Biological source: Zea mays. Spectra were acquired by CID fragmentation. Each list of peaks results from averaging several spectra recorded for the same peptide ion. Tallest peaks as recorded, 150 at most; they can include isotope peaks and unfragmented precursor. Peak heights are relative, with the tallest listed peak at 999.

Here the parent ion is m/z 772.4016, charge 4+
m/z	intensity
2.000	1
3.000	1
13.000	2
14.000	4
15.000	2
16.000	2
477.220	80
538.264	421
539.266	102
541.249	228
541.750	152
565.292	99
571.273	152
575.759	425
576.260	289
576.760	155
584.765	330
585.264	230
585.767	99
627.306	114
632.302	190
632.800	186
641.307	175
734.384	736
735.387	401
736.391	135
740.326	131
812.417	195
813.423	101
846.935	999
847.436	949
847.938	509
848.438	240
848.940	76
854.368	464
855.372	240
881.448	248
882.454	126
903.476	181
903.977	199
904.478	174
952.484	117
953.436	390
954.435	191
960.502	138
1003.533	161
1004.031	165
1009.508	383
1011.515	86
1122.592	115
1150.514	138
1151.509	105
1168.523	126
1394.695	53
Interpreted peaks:
- 538.264: y4
- 734.384: y6
- 881.448: y7
- 952.484: y8
- 1009.508: y9
- 1122.592: y10
- 846.935: y15^2
- 903.476: y16^2
- 1003.533: y18^2
- 740.326: b7
- 854.368: b8
- 953.436: b9
- 477.220: b9^2
- 541.249: b10^2
- 1168.523: b11
- 584.765: b11^2
- 641.307: b12^2
- 1394.695: b13
- 1150.514: b11-H2O
- 575.759: b11-H2O^2
- 632.302: b12-H2O^2
- 571.273: internal PVTSW
- 539.266: y4 M+1
- 541.750: b10^2 M+1
- 576.260: b11-H2O^2 M+1
- 576.760: b11-H2O^2 M+2
- 585.264: b11^2 M+1
- 585.767: b11^2 M+2
- 632.800: b12-H2O^2 M+1
- 735.387: y6 M+1
- 736.391: y6 M+2
- 847.436: y15^2 M+1
- 847.938: y15^2 M+2
- 848.438: y15^2 M+3
- 855.372: b8 M+1
- 882.454: y7 M+1
- 903.977: y16^2 M+1
- 904.478: y16^2 M+2
- 954.435: b9 M+1
- 1004.031: y18^2 M+1
- 1151.509: b11-H2O M+1
Plausible peptides: {"ASAHPFENVQSLLPVTSWLGAFPVPEHR": 0.90}
Mods: none
Molecular formula: C143H212N38O39
Backbone bonds with an ion: 13 of 27